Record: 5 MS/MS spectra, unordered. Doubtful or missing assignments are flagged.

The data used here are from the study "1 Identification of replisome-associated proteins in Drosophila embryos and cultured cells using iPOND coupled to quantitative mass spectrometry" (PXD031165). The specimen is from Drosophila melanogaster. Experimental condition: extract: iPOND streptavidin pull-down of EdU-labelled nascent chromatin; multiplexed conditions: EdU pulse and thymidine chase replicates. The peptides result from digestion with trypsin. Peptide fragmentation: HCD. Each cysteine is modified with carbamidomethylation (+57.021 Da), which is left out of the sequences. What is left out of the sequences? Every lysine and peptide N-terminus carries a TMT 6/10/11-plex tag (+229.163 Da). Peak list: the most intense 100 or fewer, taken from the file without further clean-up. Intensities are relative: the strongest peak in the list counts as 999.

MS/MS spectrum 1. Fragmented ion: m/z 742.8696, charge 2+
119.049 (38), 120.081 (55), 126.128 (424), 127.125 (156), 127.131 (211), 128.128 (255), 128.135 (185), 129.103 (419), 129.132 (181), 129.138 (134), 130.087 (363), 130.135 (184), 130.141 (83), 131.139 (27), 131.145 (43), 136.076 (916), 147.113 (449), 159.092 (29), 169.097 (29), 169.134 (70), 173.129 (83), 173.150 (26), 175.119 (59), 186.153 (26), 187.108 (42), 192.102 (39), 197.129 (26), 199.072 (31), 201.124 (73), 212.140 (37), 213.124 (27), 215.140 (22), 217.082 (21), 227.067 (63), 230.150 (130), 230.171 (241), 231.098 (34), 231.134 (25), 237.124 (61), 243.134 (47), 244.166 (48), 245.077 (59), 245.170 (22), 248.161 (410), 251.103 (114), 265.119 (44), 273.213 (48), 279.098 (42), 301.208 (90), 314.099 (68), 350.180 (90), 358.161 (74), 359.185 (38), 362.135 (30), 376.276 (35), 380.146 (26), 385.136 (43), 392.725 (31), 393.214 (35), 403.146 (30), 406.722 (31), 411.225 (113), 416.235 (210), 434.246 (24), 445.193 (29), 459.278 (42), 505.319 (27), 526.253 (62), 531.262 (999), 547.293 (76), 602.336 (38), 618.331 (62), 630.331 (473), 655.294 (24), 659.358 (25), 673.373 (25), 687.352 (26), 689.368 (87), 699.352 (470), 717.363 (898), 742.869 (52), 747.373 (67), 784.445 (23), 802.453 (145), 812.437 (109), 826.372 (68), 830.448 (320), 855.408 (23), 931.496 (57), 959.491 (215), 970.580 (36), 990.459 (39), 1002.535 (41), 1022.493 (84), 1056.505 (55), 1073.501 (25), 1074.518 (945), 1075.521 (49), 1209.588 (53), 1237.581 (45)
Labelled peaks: nothing assigned
Top candidate: none found

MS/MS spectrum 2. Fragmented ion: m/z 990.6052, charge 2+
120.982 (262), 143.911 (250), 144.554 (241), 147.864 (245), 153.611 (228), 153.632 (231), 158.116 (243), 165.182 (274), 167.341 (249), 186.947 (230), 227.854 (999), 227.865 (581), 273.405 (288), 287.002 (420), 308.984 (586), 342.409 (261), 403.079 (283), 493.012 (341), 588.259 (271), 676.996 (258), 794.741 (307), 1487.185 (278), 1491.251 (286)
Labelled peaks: nothing assigned
Top candidate: unidentified

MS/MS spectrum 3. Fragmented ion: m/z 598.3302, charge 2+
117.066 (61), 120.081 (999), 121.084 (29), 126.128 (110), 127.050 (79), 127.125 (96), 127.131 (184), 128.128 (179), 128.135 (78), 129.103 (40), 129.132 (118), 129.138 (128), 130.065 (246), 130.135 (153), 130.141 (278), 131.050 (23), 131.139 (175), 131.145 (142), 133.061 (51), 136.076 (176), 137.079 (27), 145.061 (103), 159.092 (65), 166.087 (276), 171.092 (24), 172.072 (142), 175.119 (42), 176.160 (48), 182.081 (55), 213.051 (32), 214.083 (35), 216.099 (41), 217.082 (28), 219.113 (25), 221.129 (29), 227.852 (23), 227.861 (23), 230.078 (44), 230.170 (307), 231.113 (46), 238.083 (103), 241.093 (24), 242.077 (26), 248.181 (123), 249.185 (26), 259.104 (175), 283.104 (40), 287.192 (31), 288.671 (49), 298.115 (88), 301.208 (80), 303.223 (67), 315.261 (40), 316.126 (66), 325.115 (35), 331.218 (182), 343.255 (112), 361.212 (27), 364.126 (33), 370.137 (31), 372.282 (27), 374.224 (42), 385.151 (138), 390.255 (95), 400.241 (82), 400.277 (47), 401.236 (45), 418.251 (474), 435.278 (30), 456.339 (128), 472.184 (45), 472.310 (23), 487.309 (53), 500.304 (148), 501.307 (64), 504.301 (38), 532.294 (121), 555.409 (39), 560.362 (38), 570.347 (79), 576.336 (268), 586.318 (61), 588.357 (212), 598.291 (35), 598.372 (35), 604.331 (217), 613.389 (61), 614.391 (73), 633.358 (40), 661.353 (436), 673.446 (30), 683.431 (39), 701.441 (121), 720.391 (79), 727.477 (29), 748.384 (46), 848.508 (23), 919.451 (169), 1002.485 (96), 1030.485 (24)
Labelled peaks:
120.081: F immonium
121.084: F immonium+i
126.128: tag reporter
127.125: tag reporter
127.131: tag reporter
128.128: tag reporter
128.135: tag reporter
129.132: tag reporter
129.138: tag reporter
130.135: tag reporter
130.141: tag reporter
131.139: tag reporter
131.145: tag reporter
133.061: y1
230.078: y2-17
230.170: cleaved tag
301.208: b1
372.282: a2
400.277: b2
487.309: b3
560.362: a4
570.347: b4-18
588.357: b4
673.446: a5
683.431: b5-18
701.441: b5
848.508: b6
Top candidate: AVSTLFTNN (95%)
Formula: C50[13C]4H87N12[15N]O17
Monoisotopic mass: 1194.6447 Da
Share of listed intensity explained: 38%
Bonds covered: 7 of 8
Protein match: GDP-Man:Man(3)GlcNAc(2)-PP-Dol alpha-1,2-mannosyltransferase (Alg11, Q9VP06)
Stretches of unproven order: T7-N8

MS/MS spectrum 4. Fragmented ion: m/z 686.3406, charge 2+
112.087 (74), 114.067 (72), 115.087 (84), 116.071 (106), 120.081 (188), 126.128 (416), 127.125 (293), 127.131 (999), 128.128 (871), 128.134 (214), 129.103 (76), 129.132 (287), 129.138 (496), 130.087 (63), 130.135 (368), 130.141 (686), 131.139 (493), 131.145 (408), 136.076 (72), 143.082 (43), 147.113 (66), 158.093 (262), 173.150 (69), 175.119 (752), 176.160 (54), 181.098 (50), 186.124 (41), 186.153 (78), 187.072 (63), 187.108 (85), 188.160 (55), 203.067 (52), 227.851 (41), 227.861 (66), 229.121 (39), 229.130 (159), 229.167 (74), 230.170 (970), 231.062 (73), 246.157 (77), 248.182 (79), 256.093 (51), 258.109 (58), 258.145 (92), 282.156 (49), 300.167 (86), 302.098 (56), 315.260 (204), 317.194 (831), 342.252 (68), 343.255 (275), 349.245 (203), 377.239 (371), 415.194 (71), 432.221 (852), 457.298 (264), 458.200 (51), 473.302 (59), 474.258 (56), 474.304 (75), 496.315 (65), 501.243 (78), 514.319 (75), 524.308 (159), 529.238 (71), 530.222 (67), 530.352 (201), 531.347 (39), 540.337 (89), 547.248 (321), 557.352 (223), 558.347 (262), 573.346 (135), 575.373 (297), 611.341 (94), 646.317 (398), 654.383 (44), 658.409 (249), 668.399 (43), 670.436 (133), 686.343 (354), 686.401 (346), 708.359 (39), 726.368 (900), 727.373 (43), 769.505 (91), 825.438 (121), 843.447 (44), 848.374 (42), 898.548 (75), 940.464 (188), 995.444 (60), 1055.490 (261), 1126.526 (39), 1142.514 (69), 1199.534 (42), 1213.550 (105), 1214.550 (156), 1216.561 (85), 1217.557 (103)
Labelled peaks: nothing assigned
Top candidate: no confident match

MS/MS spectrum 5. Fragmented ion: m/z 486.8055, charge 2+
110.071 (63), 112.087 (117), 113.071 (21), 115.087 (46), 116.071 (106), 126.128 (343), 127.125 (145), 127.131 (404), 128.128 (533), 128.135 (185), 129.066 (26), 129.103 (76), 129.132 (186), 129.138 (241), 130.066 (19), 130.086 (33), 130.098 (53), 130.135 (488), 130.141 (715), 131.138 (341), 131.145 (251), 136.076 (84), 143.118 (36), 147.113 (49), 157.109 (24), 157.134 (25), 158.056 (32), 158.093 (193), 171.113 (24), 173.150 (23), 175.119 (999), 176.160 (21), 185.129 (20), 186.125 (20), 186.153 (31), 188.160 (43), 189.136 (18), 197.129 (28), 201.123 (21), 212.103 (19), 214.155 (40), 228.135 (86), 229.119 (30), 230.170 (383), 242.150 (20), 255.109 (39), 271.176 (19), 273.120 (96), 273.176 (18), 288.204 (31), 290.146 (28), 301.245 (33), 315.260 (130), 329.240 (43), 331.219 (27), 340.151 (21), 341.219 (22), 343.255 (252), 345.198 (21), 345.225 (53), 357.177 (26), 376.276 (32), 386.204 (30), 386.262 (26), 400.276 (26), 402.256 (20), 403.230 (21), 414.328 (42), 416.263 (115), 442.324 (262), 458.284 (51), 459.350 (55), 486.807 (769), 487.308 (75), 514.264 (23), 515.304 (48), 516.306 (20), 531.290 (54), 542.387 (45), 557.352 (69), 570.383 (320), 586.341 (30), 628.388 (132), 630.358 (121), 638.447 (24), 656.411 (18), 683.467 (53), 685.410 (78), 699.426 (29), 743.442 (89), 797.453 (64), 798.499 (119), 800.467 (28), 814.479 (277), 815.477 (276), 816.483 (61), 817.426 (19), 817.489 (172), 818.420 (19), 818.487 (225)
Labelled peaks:
112.087: R-17 immonium
126.128: tag reporter
127.125: tag reporter
127.131: tag reporter
128.128: tag reporter
128.135: tag reporter
129.132: tag reporter
129.138: tag reporter
130.135: tag reporter
130.141: tag reporter
131.138: tag reporter
131.145: tag reporter
157.109: y1-18
158.093: y1-17
175.119: y1
228.135: int. GGL
230.170: cleaved tag
273.120: y2-17
290.146: y2
315.260: a1
341.219: int. GGLL
343.255: b1
386.204: y3-17
400.276: b2
403.230: y3
486.807: prec^2
487.308: prec^2+i
542.387: a4
570.383: b4
630.358: y6
683.467: b5
798.499: b6
Top candidate: LGGLLDR (50%); alternatively something unlisted (50%)